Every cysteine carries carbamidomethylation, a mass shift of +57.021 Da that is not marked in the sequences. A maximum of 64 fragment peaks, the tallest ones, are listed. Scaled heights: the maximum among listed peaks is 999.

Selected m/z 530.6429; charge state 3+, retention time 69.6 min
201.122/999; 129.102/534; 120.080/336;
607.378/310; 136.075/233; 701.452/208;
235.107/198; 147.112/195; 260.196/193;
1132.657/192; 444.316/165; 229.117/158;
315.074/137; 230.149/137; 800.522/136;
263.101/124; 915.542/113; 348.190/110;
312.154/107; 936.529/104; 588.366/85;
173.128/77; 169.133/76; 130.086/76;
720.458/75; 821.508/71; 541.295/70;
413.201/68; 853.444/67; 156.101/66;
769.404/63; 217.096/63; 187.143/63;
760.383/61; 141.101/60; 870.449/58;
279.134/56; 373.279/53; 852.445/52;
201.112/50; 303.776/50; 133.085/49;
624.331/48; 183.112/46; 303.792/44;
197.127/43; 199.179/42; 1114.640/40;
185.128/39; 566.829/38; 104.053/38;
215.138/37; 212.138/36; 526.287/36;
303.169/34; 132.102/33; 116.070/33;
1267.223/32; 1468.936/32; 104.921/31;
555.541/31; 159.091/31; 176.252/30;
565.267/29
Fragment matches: a2 = 201.122, y1-H2O = 129.102, y5 = 607.378, Y immonium = 136.075, int(YA) = 235.107, y1 = 147.112, y2 = 260.196, y10 = 1132.657, y4 = 444.316, b2 = 229.117, int(TK) = 230.149, int(LYA) = 348.190, b3-H2O = 312.154, y8 = 936.529, int(PV-CO) = 169.133, y1-NH3 = 130.086, y6 = 720.458, y7 = 821.508, int(PVDT) = 413.201, b7 = 769.404, y3(2+) = 187.143, b8 = 870.449, y3 = 373.279, b8-H2O = 852.445, int(PV) = 197.127, y10-H2O = 1114.640, int(AI) = 185.128, y10(2+) = 566.829, int(IT) = 215.138, int(TK-H2O) = 212.138, int(PVDTL) = 526.287
First choice: DITKPVDTLYAILK 99%
PTMs: none; Matched intensity: 66%; From protein: RNA helicase (LOC116289777, A0A6P8HAF5); Position in protein: 169-182; Observed mass: 1588.907 Da

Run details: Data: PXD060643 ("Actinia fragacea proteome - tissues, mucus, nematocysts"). The sample is from Actinia fragacea. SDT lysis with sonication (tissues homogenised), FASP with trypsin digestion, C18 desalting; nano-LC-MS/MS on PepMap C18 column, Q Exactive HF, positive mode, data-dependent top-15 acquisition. Experimental condition: extract: SDT buffer protein extract, trypsin digest. enzyme=trypsin. Acquisition: HCD on Q Exactive HF.